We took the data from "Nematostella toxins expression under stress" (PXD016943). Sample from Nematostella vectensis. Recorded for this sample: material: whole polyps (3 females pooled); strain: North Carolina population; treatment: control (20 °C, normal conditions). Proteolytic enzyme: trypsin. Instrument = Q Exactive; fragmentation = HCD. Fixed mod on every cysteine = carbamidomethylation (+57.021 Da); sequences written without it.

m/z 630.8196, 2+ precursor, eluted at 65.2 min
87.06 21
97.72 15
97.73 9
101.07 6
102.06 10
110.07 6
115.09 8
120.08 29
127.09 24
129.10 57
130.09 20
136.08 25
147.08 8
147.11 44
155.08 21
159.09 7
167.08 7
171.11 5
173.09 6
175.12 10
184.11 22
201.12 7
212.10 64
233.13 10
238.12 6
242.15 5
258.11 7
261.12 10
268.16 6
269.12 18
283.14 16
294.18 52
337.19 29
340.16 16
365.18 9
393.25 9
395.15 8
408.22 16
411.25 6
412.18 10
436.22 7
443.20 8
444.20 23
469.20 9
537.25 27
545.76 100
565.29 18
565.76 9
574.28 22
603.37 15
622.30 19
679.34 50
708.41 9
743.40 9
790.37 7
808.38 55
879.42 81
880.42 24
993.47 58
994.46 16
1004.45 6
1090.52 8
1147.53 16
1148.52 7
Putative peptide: LGPNAENGDVFK (confidence 0.99)
PTMs: none; Molecular formula: C55H85N15O19; Theoretical neutral mass: 1259.6146 Da; Precursor mass error: +8.0 ppm; Explained intensity: 73%; Bonds covered: 10 of 11; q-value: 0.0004; Termini: one end was not made by the enzyme
Identified fragments:
87.06 21 imm N
97.72 15 n/a
97.73 9 n/a
101.07 6 n/a
102.06 10 imm E
110.07 6 n/a
115.09 8 n/a
120.08 29 imm F
127.09 24 internal GP-CO
129.10 57 y1-H2O
130.09 20 y1-NH3
136.08 25 n/a
147.08 8 n/a
147.11 44 y1
155.08 21 internal GP
159.09 7 n/a
167.08 7 n/a
171.11 5 b2
173.09 6 n/a
175.12 10 n/a
184.11 22 internal PN-CO
201.12 7 n/a
212.10 64 internal PN
233.13 10 n/a
238.12 6 n/a
242.15 5 n/a
258.11 7 n/a
261.12 10 n/a
268.16 6 b3
269.12 18 internal GPN
283.14 16 internal PNA
294.18 52 y2
337.19 29 n/a
340.16 16 internal GPNA
365.18 9 b4-NH3
393.25 9 y3
395.15 8 n/a
408.22 16 n/a
411.25 6 n/a
412.18 10 internal PNAE
436.22 7 b5-NH3
443.20 8 n/a
444.20 23 n/a
469.20 9 n/a
537.25 27 y10-NH3(2+)
545.76 100 y10(2+)
565.29 18 y5
565.76 9 y11-NH3(2+)
574.28 22 y11(2+)
603.37 15 n/a
622.30 19 precursor-NH3(2+)
679.34 50 y6
708.41 9 n/a
743.40 9 n/a
790.37 7 y7-H2O
808.38 55 y7
879.42 81 y8
880.42 24 n/a
993.47 58 y9
994.46 16 n/a
1004.45 6 n/a
1090.52 8 y10
1147.53 16 y11
1148.52 7 n/a